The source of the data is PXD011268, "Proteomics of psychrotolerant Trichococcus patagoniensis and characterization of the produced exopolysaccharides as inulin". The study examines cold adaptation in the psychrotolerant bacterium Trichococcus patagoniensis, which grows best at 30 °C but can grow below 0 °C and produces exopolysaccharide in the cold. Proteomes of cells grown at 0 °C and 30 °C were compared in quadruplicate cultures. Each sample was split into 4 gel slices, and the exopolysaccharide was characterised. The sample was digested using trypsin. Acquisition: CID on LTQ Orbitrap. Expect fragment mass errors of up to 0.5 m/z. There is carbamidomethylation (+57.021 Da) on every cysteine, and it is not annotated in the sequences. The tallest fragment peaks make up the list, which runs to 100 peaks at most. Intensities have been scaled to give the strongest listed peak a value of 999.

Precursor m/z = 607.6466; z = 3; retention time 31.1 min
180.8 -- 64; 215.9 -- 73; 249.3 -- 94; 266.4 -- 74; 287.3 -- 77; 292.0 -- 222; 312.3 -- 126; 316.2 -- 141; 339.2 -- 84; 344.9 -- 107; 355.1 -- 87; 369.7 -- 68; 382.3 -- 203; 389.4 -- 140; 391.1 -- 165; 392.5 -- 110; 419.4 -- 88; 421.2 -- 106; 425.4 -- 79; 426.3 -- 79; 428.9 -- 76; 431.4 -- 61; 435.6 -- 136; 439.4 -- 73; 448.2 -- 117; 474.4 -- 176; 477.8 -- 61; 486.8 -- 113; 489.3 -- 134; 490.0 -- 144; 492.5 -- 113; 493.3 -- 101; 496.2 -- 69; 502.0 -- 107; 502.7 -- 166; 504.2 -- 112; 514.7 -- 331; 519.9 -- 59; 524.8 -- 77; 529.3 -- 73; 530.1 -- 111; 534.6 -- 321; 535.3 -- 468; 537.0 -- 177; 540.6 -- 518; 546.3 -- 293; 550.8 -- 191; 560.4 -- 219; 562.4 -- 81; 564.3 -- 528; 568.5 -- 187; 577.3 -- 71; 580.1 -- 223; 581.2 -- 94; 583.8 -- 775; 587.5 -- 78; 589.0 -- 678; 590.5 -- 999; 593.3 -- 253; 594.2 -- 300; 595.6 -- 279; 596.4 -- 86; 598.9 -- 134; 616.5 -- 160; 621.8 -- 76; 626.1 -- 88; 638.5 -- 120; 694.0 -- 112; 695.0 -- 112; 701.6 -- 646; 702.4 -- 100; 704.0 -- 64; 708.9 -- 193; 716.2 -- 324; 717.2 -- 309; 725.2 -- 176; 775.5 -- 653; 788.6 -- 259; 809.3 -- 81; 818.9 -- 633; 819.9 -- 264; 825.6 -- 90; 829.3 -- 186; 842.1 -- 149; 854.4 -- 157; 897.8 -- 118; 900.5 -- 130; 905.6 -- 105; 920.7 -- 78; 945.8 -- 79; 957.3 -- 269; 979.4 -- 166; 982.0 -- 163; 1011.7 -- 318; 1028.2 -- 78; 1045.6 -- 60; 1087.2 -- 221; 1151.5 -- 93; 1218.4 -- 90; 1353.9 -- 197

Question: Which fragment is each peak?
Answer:
391.1: y3 +ESR
504.2: y4 +I
900.5: y8
514.7: y9++ +K
564.3: y10++ +V
621.8: y11++ +D
701.6: y12++ +C
775.5: y13++ +F
818.9: y14++ +S
854.4: y15++ +A
419.4: b4
1218.4: b11
716.2: b13++ +VI

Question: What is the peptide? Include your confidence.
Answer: LASFCDVKPEAVIESR
Confidence: almost certain, 99%

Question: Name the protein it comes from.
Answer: CTP synthase (pyrG, A0A2T5IF39), residues 225 to 240.